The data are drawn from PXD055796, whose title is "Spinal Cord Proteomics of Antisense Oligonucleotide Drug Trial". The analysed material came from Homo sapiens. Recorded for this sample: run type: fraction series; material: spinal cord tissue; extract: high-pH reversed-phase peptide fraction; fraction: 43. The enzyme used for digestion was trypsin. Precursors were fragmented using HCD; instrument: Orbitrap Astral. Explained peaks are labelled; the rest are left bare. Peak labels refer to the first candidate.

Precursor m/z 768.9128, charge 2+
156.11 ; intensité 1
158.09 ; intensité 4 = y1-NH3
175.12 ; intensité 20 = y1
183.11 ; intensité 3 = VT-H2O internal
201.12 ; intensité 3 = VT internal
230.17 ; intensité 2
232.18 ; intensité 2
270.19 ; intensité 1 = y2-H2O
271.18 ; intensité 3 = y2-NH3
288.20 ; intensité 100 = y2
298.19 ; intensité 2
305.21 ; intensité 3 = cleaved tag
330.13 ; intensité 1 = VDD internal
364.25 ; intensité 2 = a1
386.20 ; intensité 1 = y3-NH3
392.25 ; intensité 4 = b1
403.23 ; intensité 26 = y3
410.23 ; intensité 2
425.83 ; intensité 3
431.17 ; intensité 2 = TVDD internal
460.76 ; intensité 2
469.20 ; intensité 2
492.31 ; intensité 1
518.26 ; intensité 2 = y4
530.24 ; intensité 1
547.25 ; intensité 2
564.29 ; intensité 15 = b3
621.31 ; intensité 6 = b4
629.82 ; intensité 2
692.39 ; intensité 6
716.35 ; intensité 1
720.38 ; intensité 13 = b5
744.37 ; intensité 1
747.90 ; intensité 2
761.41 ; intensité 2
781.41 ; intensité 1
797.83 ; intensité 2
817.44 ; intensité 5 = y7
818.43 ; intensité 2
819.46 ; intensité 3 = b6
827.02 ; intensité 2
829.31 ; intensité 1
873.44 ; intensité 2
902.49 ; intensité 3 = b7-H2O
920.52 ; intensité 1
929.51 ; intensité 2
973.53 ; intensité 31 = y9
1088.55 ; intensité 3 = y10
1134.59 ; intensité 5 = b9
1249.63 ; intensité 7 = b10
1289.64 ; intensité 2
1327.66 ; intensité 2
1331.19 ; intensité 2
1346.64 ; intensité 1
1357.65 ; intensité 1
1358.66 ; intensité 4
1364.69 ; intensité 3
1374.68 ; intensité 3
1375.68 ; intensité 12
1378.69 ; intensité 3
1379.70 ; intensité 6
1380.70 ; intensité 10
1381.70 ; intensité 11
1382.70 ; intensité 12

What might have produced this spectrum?
- [+304.2071]-SGDGVVTVDDLR	99%

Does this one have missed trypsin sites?
Zero missed sites.